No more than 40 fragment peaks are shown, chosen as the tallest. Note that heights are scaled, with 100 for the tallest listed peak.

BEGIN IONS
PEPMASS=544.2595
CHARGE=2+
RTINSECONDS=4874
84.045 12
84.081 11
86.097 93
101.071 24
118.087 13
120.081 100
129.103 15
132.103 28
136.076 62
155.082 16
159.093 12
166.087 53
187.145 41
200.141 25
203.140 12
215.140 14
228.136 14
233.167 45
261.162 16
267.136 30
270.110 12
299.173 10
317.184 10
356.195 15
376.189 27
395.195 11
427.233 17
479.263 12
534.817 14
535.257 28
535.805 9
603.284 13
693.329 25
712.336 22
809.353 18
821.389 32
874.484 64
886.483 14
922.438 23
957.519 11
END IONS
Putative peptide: FIDPGYQTF
Chance of being right: 99%
Also possible: n/a
Modified residues: none | Formula: C53H70N10O15 | Bond coverage: 5 of 8 | From protein: Zinc finger MYM-type protein 2 (ZMYM2, Q9UBW7) | Stretches of unproven order: F1-I2, P4-Y6
Ions assigned: 84.045 [Q-NH3 immonium] | 86.097 [L/I immonium] | 101.071 [Q immonium] | 120.081 [F immonium] | 136.076 [Y immonium] | 155.082 [PG internal] | 166.087 [y1] | 233.167 [a2] | 261.162 [b2] | 267.136 [y2] | 270.110 [DPG internal] | 376.189 [b3] | 395.195 [y3] | 535.257 [precursor-H2O²⁺] | 693.329 [b6] | 712.336 [y6] | 809.353 [y7-H2O] | 821.389 [b7] | 922.438 [b8]

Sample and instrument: Sample from Homo sapiens. No protease was used to prepare these peptides. Acquisition details: instrument Orbitrap Fusion, fragmentation HCD.